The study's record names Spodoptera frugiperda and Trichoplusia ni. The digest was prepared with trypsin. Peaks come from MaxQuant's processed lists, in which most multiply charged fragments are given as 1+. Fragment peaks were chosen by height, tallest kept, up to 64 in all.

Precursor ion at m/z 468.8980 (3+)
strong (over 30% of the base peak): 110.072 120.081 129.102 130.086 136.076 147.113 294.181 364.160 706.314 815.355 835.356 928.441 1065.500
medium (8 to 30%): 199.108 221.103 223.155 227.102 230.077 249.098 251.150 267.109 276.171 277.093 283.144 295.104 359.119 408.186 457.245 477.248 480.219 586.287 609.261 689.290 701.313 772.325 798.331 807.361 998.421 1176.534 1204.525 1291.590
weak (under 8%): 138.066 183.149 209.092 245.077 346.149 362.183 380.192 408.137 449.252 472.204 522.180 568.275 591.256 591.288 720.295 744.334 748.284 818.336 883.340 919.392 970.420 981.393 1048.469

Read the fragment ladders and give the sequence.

The precursor appears at m/z 468.8980 with charge 3+; its neutral mass is 1403.672 Da.

Beginning at water plus a proton (19.018), read the y ions from the C-terminus:
y1 147.113: +128.095 = K
y2 294.181: +147.068 = F
y3 457.245: +163.064 = Y
y4 586.287: +129.042 = E
y5 701.313: +115.026 = D
y6 815.355: +114.042 = N
y7 928.441: +113.086 = L/I
y8 1065.500: +137.059 = H
y10 1291.590: +226.090 = tentatively E + P, order unknown
Intact peptide (MH+) less the final y ion: 113.09 = L/I

From these steps alone: L[226.090]HLNDEYFK. Each L may be isoleucine.

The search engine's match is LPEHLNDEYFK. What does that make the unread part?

226.090 Da is PE, whose residues add up to 226.095.
Whole peptide: calculated 1403.672 Da, measured 1403.672.

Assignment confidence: 0.99
Peak annotations:
110.072 Imm-H
120.081 Imm-F
129.102 y1-H2O+
130.086 y1-NH3+
136.076 Imm-Y
147.113 y1+
183.149 a2+
199.108 int(PE-CO)
209.092 int(PE-H2O)
223.155 int(HL-CO)
227.102 int(PE)
230.077 int(ND)
245.077 int(DE)
249.098 int(EH-H2O)
251.150 int(HL)
267.109 int(EH)
276.171 y2-H2O+
294.181 y2+
346.149 int(PEH-H2O)
359.119 int(NDE)
362.183 int(EHL-H2O)
364.160 int(PEH)
380.192 int(EHL)
408.137 int(DEY)
408.186 y6++
449.252 a4+
457.245 y3+
472.204 int(LNDE)
477.248 b4+
480.219 int(HLND)
522.180 int(NDEY)
568.275 y4-H2O+
586.287 y4+
591.288 int(PEHLN)
701.313 y5+
706.314 int(PEHLND)
798.331 y6-NH3+
815.355 y6+
928.441 y7+
1048.469 y8-NH3+
1065.500 y8+
1176.534 y9-H2O+
1291.590 y10+